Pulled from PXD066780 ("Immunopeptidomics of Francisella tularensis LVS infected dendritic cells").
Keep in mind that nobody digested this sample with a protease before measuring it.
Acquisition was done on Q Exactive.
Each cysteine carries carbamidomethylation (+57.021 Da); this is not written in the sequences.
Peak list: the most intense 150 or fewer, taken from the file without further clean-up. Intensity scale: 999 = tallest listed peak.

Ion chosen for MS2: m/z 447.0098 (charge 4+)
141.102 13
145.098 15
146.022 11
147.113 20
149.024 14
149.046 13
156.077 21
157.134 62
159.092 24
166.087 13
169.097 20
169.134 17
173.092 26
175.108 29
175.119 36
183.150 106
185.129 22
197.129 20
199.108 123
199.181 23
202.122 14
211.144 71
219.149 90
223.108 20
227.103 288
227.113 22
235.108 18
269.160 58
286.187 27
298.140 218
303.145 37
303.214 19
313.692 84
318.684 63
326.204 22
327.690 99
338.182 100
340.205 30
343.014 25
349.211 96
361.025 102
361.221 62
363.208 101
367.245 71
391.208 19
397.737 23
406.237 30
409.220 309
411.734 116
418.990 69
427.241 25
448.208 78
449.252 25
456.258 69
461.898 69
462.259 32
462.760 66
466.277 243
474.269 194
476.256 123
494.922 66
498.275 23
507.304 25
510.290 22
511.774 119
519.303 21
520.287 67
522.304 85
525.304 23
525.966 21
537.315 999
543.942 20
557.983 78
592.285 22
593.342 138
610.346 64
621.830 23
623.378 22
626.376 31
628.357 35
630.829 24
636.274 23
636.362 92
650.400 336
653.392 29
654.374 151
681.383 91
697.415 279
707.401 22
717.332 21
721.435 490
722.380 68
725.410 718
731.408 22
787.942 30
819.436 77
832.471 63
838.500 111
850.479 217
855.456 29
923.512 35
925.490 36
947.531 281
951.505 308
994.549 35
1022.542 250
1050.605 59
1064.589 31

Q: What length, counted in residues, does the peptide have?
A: Peptide length = 15 residues.

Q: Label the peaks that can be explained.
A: y1 +K = 147.113, y2 +R = 303.214, y3 +Y = 466.277, y4 +A = 537.315, y4++ = 269.160, y5 +I = 650.400, y6 +A = 721.435, y6++ = 361.221, y7 +E = 850.479, y8 +P = 947.531, y8++ = 474.269, y12++ = 731.408, y13++ +I = 787.942, y14+++ +P = 557.983, b2 +IP = 211.144, b7 = 838.500, b9 +PE = 1064.589, y2-NH3 = 286.187, y3-NH3 = 449.252, y4-H2O = 519.303, y4-NH3 = 520.287, y7-H2O = 832.471, a2 = 183.150, int APE = 298.140, int PIR = 367.245, int AYR = 391.208, int PIRWT = 654.374, int PIRWTA = 725.410, imm. W = 159.092

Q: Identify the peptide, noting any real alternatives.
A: IPIRWTAPEAIAYRK [confident, 99%]

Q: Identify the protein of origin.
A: Ephrin type-A receptor 6 (Epha6, Q62413, Mus musculus), residues 837 to 851; the same sequence is also encoded elsewhere (other genes: 2).

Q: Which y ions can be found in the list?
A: y1, y2, y3, y4, y5, y6, y7, y8, y12, y13 and y14.

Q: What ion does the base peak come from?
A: mz=537.315; ion=y4; description=the last 4 residues (AYRK), charge 1+

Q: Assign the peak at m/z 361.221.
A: The peak at m/z 361.221 is y6++: the last 6 residues (AIAYRK), charge 2+.